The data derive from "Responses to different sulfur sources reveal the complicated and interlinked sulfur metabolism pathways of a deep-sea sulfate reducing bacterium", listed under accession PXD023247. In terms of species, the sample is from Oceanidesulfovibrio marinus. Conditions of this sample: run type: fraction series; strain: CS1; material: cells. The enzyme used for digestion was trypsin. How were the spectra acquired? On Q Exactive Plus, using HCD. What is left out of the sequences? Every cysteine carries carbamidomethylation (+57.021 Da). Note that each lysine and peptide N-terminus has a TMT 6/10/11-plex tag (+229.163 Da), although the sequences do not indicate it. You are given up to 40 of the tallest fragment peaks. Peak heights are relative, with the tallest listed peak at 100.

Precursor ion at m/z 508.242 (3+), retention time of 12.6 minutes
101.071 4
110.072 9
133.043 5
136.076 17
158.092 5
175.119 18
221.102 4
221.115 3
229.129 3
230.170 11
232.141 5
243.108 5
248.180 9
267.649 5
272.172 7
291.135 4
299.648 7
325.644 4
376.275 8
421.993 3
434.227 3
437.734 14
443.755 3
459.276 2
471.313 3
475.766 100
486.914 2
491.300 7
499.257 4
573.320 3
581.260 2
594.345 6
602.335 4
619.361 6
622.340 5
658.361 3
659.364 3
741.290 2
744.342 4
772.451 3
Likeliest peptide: GM[Oxidation]M[Oxidation]CYQDK
Probability: 0.99
Next best: -
Modified residues: oxidation on M2 and oxidation on M3
Monoisotopic mass: 1521.7032 Da
Share of listed intensity explained: 22%
Precursor neutral mass: 1521.704 Da
Ion assignments: {"136.076": "imm Y", "230.170": "cleaved tag", "376.275": "y1", "491.300": "y2", "619.361": "y3", "133.043": "imm C(cam)", "101.071": "imm Q", "602.335": "y3-NH3", "434.227": "b2", "581.260": "b3", "741.290": "b4"}